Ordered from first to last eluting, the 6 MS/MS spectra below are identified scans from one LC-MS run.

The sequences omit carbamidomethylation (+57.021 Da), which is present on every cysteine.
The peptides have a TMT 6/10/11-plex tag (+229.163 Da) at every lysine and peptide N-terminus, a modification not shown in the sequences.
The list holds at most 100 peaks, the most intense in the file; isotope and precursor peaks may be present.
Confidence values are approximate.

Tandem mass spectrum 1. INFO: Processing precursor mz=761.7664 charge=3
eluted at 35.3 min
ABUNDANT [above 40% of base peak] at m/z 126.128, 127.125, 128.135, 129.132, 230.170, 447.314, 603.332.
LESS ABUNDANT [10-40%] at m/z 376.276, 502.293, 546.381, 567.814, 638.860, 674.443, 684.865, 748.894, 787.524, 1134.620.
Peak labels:
- 376.276: y1 +K
- 447.314: y2 +A
- 546.381: y3 +V
- 674.443: y4 +Q
- 787.524: y5 +L
- 502.293: b5^2
- 1134.620: b6 +M
- 567.814: b6^2
- 603.332: b7^2 +A
- 684.865: b8^2 +Y
- 748.894: b9^2 +Q
- 230.170: tag ion
- 126.128: reporter
- 127.125: reporter
- 128.135: reporter
- 129.132: reporter
What it could be:
* KAESEMAYQLQVAK [confident, 99%]
Explained intensity: 98%
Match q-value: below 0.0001

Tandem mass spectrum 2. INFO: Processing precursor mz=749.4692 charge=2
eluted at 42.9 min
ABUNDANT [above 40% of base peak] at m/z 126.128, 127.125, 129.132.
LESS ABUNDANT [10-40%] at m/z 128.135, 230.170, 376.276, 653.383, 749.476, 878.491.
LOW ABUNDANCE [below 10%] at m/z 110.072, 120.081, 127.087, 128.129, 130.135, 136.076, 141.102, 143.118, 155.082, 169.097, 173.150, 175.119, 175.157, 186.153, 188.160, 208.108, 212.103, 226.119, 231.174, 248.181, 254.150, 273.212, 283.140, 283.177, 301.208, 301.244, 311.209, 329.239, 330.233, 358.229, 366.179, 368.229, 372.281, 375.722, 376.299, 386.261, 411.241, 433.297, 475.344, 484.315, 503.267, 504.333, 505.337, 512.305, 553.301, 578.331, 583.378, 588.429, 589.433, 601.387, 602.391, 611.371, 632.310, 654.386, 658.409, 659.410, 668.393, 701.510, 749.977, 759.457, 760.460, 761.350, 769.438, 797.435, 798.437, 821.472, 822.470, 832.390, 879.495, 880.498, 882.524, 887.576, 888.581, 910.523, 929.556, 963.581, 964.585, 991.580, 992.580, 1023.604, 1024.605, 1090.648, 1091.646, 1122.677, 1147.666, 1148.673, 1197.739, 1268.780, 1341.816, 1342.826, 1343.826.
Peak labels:
- 376.276: y1 +K
- 475.344: y2 +V
- 588.429: y3 +I
- 701.510: y4 +L
- 887.576: y6 +GE
- 1197.739: y10
- 301.208: b1 +A
- 358.229: b2 +G
- 512.305: b4 +PG
- 611.371: b5 +V
- 668.393: b6 +G
- 797.435: b7 +E
- 910.523: b8 +L
- 1023.604: b9 +I
- 1122.677: b10 +V
- 273.212: a1
- 330.233: a2
- 583.378: a5
- 769.438: a7
- 882.524: a8
- 749.476: precursor^2
- 212.103: internal-GPG
- 254.150: internal-PGV
- 553.301: internal-PGVGEL
- 230.170: tag ion
- 126.128: reporter
- 127.125: reporter
- 128.129: reporter
- 128.135: reporter
- 129.132: reporter
- 130.135: reporter
- 231.174: tag ion M+1
- 589.433: y3 M+1
- 749.977: precursor^2 M+1
- 798.437: b7 M+1
- 888.581: y6 M+1
- 1024.605: b9 M+1
What it could be:
* AGPGVGELIVK [confident, 99%]
Explained intensity: 66%
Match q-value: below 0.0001
Likely also present: SADEEAFEDNSEEYIIR/3 at m/z 749.35, with y1 175.119, b3 503.267, b4 632.310, b5 761.350, b6 832.390

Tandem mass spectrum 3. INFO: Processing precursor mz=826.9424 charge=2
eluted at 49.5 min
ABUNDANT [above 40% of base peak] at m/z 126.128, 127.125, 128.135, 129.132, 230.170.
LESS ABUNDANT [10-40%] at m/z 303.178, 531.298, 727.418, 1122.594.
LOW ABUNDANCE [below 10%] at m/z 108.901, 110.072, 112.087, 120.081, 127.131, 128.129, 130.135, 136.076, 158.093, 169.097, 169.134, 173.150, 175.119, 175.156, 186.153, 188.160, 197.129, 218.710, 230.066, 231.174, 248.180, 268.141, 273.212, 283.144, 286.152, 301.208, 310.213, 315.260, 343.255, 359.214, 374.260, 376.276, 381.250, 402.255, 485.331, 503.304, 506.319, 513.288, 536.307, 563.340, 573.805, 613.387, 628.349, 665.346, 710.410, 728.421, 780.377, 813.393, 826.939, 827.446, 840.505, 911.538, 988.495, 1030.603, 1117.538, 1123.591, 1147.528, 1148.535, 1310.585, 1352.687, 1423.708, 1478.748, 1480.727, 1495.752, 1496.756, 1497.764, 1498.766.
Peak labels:
- 175.119: y1 +R
- 303.178: y2 +Q
- 813.393: y6
- 1122.594: y9 +PVI
- 1352.687: y11 +TE
- 301.208: b1 +A
- 402.255: b2 +T
- 531.298: b3 +E
- 628.349: b4 +P
- 727.418: b5 +V
- 840.505: b6 +I
- 911.538: b7 +A
- 158.093: y1-17
- 286.152: y2-17
- 513.288: b3-18
- 273.212: a1
- 374.260: a2
- 503.304: a3
- 169.134: internal-PV-28
- 197.129: internal-PV
- 310.213: internal-PVI
- 381.250: internal-PVIA
- 112.087: R-17 immonium
- 120.081: F immonium
- 136.076: Y immonium
- 230.170: tag ion
- 126.128: reporter
- 127.125: reporter
- 127.131: reporter
- 128.129: reporter
- 128.135: reporter
- 129.132: reporter
- 130.135: reporter
- 231.174: tag ion M+1
- 728.421: b5 M+1
- 1123.591: y9 M+1
What it could be:
* ATEPVIAFYEQR [confident, 99%]
Explained intensity: 77%
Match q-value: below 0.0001
Likely also present: IYGFYDECK/2 at m/z 826.92, with y1 376.276, b2 506.319, y2 536.307, b3 563.340, y3 665.346, b4 710.410, y4 780.377, b6 988.495, b7 1117.538, y7 1147.528, y8 1310.585

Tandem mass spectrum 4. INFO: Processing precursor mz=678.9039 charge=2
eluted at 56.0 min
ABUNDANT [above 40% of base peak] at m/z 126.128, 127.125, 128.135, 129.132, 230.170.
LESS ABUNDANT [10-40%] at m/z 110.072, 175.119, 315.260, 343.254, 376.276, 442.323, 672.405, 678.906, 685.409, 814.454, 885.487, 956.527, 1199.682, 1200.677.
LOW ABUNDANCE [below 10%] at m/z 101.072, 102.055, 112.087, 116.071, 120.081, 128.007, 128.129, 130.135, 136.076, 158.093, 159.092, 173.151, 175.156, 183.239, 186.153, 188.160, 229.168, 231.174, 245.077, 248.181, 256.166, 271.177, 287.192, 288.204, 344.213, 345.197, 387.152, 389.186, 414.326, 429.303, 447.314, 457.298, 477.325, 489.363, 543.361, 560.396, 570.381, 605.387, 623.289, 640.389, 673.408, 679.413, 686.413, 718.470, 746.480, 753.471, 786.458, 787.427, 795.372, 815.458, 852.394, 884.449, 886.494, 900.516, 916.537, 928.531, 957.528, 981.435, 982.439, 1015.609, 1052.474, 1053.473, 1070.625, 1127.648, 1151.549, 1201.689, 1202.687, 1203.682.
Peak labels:
- 175.119: y1 +R
- 288.204: y2 +L
- 543.361: y5 +AAL
- 672.405: y6 +E
- 787.427: y7 +D
- 900.516: y8 +I
- 1070.625: y10 +GI
- 287.192: b1 +G
- 344.213: b2 +G
- 457.298: b3 +I
- 570.381: b4 +I
- 685.409: b5 +D
- 814.454: b6 +E
- 885.487: b7 +A
- 956.527: b8 +A
- 158.093: y1-17
- 271.177: y2-17
- 429.303: a3
- 786.458: a6
- 928.531: a8
- 678.906: precursor^2
- 256.166: internal-AAL
- 387.152: internal-DEAA
- 102.055: E immonium
- 112.087: R-17 immonium
- 230.170: tag ion
- 126.128: reporter
- 127.125: reporter
- 128.129: reporter
- 128.135: reporter
- 129.132: reporter
- 130.135: reporter
- 231.174: tag ion M+1
- 673.408: y6 M+1
- 679.413: precursor^2 M+1
- 686.413: b5 M+1
- 815.458: b6 M+1
- 886.494: b7 M+1
- 957.528: b8 M+1
What it could be:
* GGIIDEAALLR [confident, 99%]
Explained intensity: 72%
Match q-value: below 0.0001
Likely also present: IVYLYTK/2 at m/z 679.43, with y1 376.276, b2 442.323, y2 477.325, b3 605.387, y3 640.389, b4 718.470, y4 753.471, y5 916.537, y6 1015.609

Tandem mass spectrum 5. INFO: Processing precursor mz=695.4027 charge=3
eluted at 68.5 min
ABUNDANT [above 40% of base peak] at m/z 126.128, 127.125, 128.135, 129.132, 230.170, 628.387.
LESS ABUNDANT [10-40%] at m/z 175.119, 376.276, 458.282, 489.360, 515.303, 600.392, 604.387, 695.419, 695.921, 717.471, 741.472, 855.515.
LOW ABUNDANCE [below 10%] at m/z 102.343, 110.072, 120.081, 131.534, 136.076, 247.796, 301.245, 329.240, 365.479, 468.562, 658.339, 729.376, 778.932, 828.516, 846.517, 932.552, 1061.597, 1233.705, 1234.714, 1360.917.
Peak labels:
- 376.276: y1 +K
- 489.360: y2 +L
- 604.387: y3 +D
- 717.471: y4 +I
- 846.517: y5 +E
- 329.240: b1 +V
- 458.282: b2 +E
- 515.303: b3 +G
- 628.387: b4 +I
- 741.472: b5 +I
- 855.515: b6 +N
- 301.245: a1
- 600.392: a4
- 230.170: tag ion
- 126.128: reporter
- 127.125: reporter
- 128.135: reporter
- 129.132: reporter
What it could be:
* VEGIINPTNAEIDLK [confident, 99%]
Explained intensity: 79%
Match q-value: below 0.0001

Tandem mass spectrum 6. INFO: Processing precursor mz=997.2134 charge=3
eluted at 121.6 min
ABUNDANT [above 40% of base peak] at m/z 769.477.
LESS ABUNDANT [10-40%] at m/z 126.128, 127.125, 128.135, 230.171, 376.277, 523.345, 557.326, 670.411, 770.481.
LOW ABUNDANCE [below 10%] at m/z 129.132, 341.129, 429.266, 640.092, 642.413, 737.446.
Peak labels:
- 376.277: y1 +K
- 523.345: y2 +F
- 737.446: y4 +DV
- 429.266: b2 +AQ
- 557.326: b3 +Q
- 670.411: b4 +I
- 769.477: b5 +V
- 642.413: a4
- 230.171: tag ion
- 126.128: reporter
- 127.125: reporter
- 128.135: reporter
- 129.132: reporter
- 770.481: b5 M+1
What it could be:
* AQQIVPCTVSQLLSAVQAEDVFK [probable, 90%]
Explained intensity: 96%
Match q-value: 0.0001

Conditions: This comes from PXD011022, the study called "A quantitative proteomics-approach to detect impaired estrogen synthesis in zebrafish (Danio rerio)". Species of origin: Danio rerio. Recorded for this sample: material: testis; time: 21 days exposure. Peptides were produced with trypsin as the protease. Instrument used: Q Exactive.